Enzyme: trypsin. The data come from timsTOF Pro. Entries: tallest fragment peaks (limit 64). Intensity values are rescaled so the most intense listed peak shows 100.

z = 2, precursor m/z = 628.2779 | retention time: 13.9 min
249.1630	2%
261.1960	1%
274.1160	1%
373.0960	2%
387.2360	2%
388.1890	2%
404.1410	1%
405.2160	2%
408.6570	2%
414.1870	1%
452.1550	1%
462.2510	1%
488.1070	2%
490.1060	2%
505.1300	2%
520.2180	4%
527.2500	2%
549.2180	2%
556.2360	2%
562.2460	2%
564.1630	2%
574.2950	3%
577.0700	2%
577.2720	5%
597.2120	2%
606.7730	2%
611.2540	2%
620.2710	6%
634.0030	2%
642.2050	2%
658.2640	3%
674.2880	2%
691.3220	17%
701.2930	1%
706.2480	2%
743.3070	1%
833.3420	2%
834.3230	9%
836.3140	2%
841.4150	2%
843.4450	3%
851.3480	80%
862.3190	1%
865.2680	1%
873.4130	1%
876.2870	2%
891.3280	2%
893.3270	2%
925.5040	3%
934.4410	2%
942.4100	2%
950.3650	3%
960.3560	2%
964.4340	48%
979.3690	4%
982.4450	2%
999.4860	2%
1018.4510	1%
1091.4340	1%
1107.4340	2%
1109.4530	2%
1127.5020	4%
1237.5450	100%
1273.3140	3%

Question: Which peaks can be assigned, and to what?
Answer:
y4 462.2510
y5 577.2720
y6 691.3220
y7 851.3480
y8 964.4340
y9 1127.5020
b3 405.2160
b9 1109.4530
y6-NH3 674.2880
y7-H2O 833.3420
y7-NH3 834.3230
b2-H2O 274.1160
b3-NH3 388.1890
b7-H2O 891.3280
b9-H2O 1091.4340
internal C(+57.02)NDD 505.1300

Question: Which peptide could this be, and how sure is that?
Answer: QYIC(+57.02)NDDSIK [high, 99%]